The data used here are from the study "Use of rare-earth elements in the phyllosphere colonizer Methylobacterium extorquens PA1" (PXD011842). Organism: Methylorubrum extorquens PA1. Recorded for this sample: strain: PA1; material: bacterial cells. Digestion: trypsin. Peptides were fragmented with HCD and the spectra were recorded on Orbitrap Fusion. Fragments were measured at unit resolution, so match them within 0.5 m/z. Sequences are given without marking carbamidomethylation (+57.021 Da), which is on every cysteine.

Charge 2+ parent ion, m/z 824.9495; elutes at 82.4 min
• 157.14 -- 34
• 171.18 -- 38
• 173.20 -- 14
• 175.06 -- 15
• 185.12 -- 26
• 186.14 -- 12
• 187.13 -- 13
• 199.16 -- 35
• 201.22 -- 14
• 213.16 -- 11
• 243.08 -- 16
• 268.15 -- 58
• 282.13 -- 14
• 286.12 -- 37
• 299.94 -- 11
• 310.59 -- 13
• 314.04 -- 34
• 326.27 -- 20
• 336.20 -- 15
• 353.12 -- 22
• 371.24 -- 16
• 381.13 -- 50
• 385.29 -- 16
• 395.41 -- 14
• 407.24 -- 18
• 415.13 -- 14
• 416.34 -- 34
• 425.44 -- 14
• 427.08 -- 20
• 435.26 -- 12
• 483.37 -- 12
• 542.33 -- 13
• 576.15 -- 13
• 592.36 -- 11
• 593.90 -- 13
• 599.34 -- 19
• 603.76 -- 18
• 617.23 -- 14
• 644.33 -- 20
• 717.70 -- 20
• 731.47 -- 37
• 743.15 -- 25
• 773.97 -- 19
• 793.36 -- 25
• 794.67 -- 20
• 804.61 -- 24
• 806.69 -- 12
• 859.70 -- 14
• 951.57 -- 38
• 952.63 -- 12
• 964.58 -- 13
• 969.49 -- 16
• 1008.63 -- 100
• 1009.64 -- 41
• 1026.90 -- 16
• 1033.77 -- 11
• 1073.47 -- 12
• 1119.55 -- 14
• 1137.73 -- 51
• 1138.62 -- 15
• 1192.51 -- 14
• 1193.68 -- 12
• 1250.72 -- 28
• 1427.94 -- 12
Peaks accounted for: 175.06 [y(1) +R] | 416.34 [y(4) +GLA] | 644.33 [y(6) +LD] | 731.47 [y(7) +S] | 951.57 [y(9) +GY] | 1008.63 [y(10) +G] | 1137.73 [y(11) +E] | 1250.72 [y(12) +L] | 199.16 [b(2) +VV] | 286.12 [b(3) +S] | 157.14 [y(1)-H2O] | 268.15 [b(3)-H2O] | 171.18 [a(2)] | 371.24 [a(4)] | 952.63 [y(9)+i] | 1009.64 [y(10)+i] | 1138.62 [y(11)+i]
Match: VVSILEGGYSLDGLAR
Estimated probability: 99%
Also possible: -
Chemical formula: C73H121N19O24 | Calculated mass: 1647.8832 Da | Precursor mass error: +0.8 ppm | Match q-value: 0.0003